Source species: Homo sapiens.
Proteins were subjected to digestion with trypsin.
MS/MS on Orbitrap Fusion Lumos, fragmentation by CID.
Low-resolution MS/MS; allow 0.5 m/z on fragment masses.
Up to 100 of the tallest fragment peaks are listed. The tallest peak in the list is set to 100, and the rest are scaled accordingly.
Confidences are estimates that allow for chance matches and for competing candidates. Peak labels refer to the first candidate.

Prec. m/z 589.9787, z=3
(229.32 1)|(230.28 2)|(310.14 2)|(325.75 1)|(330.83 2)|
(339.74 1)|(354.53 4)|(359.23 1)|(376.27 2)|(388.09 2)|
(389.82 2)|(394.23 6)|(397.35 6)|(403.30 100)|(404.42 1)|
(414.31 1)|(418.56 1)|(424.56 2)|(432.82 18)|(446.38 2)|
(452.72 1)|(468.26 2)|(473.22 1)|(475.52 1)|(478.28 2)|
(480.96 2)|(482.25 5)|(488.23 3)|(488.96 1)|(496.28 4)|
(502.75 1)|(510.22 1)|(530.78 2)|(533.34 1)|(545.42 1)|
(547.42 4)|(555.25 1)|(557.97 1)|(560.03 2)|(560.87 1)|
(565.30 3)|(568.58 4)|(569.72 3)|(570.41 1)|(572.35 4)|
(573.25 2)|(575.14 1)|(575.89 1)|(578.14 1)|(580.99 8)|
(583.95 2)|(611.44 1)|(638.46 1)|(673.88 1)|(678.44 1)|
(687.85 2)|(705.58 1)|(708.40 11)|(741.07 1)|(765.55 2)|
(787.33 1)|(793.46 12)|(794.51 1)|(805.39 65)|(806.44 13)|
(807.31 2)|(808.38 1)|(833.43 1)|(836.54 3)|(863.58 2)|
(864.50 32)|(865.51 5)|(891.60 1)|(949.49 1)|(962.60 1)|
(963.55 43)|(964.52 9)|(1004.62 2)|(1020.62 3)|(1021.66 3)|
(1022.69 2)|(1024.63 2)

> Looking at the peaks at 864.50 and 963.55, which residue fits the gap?
The step is 99.05; valine (V) has residue mass 99.07 and matches it.

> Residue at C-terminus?
Arginine [R].

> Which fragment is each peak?
496.28: y4; 708.40: y6; 805.39: y7; 403.30: y7 2+; 488.23: y9 2+; 565.30: b3; 793.46: b5; 864.50: b6; 432.82: b6 2+; 963.55: b7; 482.25: b7 2+; 394.23: y7-H2O 2+; 794.51: b5 M+1; 806.44: y7 M+1; 865.51: b6 M+1; 964.52: b7 M+1

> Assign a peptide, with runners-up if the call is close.
1. (tmt)-TFSLDAVPPDHSPR: near certain, 99%

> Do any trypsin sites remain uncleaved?
No missed cleavages.

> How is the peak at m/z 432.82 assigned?
m/z 432.82: b6 2+, the first 6 residues (TFSLDA), charge 2+.